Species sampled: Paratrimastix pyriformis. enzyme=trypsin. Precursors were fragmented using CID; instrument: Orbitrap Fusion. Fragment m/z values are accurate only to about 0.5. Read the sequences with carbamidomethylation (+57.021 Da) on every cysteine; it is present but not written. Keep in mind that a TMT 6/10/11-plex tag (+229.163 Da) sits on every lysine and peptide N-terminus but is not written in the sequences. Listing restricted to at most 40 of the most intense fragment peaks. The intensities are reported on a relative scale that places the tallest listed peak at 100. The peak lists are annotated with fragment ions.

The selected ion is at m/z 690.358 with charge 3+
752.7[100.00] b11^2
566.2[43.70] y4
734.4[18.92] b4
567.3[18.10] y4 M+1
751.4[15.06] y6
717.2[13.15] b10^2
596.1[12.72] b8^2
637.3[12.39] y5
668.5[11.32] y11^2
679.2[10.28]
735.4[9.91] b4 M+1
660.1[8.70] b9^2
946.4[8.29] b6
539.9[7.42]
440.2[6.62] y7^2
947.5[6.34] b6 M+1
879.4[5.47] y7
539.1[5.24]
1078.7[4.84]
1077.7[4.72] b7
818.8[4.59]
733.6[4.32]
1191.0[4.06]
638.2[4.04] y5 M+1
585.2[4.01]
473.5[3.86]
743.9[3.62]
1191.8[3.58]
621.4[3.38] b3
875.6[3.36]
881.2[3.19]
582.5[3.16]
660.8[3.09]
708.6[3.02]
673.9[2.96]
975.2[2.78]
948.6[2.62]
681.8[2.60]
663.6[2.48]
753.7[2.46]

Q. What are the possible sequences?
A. FMILPDMLQNAPM[+15.9949]FR
Probability correct: 0.99

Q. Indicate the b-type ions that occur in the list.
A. b3, b4, b6, b7, b8, b9, b10 and b11.